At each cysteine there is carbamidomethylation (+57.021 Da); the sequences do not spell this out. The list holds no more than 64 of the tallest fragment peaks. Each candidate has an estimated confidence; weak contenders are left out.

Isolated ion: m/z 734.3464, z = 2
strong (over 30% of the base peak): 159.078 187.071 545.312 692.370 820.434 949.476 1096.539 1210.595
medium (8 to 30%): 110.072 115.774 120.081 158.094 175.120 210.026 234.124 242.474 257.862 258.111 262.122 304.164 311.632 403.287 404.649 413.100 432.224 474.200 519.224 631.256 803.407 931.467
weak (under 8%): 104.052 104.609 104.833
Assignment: DAANFEQFLQER, very high, 99%
Modified residues: none | Chemical formula: C64H94N18O22 | Precursor mass error: -0.5 ppm | Matched intensity: 81% | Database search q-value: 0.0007 | Protein match: Large ribosomal subunit protein eL22 (RPL22, P35268) | Location: 35-46 | Species: Homo sapiens | Stretches of unproven order: D1-A2
Annotated peaks:
| m/z | ion |
|---|---|
| 949.476 | y7 |
| 820.434 | y6 |
| 1096.539 | y8 |
| 187.071 | b2 |
| 692.370 | y5 |
| 1210.595 | y9 |
| 159.078 | a2 |
| 545.312 | y4 |
| 258.111 | b3 |
| 432.224 | y3 |
| 175.120 | y1 |
| 519.224 | b5 |
| 803.407 | y6-NH3 |
| 304.164 | y2 |
| 931.467 | y7-H2O |
| 120.081 | Imm-F |
| 234.124 | int. NF-CO |
| 262.122 | int. NF |
| 158.094 | y1-NH3 |

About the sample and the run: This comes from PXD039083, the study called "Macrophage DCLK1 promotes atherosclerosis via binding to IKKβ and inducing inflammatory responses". The sample is from Homo sapiens. Sample conditions: strain: HEK293T; material: cell lysate immunoprecipitate; genotype: Flag-DCLK1 overexpression; extract: co-immunoprecipitation. Proteolysis was carried out with trypsin. Which instrument and fragmentation? Q Exactive Plus and HCD.